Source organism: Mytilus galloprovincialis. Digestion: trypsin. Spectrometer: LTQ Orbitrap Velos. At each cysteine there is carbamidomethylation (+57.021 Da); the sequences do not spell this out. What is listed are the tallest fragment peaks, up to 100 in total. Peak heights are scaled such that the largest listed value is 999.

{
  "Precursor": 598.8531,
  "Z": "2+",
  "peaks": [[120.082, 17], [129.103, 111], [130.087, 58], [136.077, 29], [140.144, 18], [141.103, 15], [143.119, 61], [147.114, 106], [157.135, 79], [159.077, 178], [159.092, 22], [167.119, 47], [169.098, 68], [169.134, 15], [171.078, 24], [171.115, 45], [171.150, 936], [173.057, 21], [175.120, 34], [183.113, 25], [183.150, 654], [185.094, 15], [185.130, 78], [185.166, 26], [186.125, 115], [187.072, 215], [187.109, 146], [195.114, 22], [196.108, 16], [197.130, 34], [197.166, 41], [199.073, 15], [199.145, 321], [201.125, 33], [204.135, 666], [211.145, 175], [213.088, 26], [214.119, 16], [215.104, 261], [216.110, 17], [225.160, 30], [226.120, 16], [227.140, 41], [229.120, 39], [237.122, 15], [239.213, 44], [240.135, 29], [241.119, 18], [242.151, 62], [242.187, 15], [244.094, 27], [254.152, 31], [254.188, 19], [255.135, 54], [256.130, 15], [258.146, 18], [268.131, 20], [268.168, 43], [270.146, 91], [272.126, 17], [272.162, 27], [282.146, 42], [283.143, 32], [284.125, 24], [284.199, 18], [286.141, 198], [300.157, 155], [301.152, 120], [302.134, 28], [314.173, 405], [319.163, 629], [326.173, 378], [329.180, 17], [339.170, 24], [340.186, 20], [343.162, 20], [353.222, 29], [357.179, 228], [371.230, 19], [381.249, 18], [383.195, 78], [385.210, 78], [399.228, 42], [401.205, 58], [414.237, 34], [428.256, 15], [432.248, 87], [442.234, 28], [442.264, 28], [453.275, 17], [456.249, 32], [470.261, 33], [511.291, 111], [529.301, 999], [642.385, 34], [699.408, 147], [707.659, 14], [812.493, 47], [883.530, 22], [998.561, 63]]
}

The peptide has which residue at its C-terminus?
K (lysine).

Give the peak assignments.
y5	529.301
a2	171.150
y2	204.135
IP-CO internal	183.150
y3	319.163
b3	314.173
PID internal	326.173
b2	199.145
VD internal	215.104
DALG internal	357.179
DA internal	187.072
VDA internal	286.141
DA-CO internal	159.077
IP internal	211.145
DAL internal	300.157
y7	699.408
y2-NH3	187.109
y3-H2O	301.152
y2-H2O	186.125
y5-H2O	511.291
y1-H2O	129.103
y1	147.114
y4	432.248
AL-CO internal	157.135
AL internal	185.130
b4	385.210
PIDG internal	383.195
y10	998.561
ALG internal	242.151
LG-CO internal	143.119
y1-NH3	130.087
y8	812.493
LG internal	171.115
GIP internal	268.168
VDAL internal	399.228
ID internal	229.120
y4-H2O	414.237
y6	642.385
ID-CO internal	201.125
y9²⁺	442.264
y3-NH3	302.134
y9	883.530
DG internal	173.057
LGI internal	284.199
LGIP internal	381.249
VD internal isotope	216.110

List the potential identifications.
VVDALGIPIDGK
Estimated probability: 99%

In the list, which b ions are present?
b2, b3 and b4.